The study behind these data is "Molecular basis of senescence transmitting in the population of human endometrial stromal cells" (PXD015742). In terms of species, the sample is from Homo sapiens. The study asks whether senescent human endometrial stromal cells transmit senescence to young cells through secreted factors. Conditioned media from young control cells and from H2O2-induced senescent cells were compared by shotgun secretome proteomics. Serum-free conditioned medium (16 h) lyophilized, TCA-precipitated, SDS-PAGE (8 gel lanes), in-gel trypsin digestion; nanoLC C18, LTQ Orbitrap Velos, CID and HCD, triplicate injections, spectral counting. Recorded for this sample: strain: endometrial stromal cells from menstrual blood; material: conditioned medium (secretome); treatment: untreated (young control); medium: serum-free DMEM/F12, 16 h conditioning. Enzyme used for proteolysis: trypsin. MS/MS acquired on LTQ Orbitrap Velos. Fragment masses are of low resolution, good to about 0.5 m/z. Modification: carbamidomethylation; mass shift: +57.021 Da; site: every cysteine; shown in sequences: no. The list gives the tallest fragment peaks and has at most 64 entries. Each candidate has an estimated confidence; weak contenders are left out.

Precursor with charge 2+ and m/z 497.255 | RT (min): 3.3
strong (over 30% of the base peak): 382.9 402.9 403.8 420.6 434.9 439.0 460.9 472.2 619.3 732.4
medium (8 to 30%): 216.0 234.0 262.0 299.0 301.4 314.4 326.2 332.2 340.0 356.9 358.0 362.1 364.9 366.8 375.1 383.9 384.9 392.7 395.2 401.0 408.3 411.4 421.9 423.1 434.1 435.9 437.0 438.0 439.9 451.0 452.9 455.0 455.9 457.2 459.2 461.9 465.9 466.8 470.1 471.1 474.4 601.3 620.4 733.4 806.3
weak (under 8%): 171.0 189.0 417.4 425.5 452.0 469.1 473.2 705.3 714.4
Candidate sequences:
1. DAREFIDK, low
2. DAREFLDK, low
Measured neutral mass: 992.495 Da
Explained peaks (top candidate): {"y2": 262.0, "y3": 375.1, "b4": 472.2, "b5": 619.3, "b6": 732.4, "b5-H2O": 601.3, "b6-H2O": 714.4, "b3-NH3 or y5 2+": 326.2, "b4 isotope": 473.2, "b5 isotope": 620.4, "b6 isotope": 733.4}